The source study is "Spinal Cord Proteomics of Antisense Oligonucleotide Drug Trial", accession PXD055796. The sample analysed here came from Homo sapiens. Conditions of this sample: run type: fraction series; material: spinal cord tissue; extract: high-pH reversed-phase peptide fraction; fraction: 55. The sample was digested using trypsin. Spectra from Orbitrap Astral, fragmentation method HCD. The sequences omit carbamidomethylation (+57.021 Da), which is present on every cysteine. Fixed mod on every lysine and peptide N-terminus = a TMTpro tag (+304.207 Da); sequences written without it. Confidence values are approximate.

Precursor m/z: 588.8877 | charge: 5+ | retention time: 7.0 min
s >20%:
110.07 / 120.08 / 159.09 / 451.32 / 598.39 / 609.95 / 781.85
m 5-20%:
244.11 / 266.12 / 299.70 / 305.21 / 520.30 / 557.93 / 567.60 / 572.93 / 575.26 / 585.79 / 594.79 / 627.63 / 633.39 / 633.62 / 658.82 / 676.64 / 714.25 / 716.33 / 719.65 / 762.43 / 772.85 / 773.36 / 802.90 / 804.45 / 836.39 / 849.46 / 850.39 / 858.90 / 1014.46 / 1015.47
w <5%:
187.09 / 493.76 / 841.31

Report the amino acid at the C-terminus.
Lysine (K).

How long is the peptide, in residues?
Its length is 19 residues.

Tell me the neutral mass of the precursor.
The m/z less the proton mass (1.00728), all multiplied by 5, is 2939.402 Da.

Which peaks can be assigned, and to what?
451.32 = y1 +K, 598.39 = y2 +F, 299.70 = y2++, 520.30 = b2 +SQ, 633.39 = b3 +L, 762.43 = b4 +E, 849.46 = b5 +S, 493.76 = b6++ +H, 594.79 = b8++ +SD, 658.82 = b9++ +Q, 716.33 = b10++ +N(deam), 781.85 = b11++ +M, 850.39 = b12++ +H, 609.95 = b13+++ +Q, 633.62 = b14+++ +A, 1014.46 = b15++ +E, 676.64 = b15+++, 719.65 = b16+++ +E, 585.79 = b8-H2O++, 772.85 = b11-H2O++, 266.12 = int(HQ), 110.07 = immonium H, 120.08 = immonium F, 159.09 = immonium W, 305.21 = intact tag, 773.36 = b11-H2O++ isotope

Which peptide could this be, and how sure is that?
SQLESHSDQN(deam)MHQAEEWFK
Estimated probability: 95%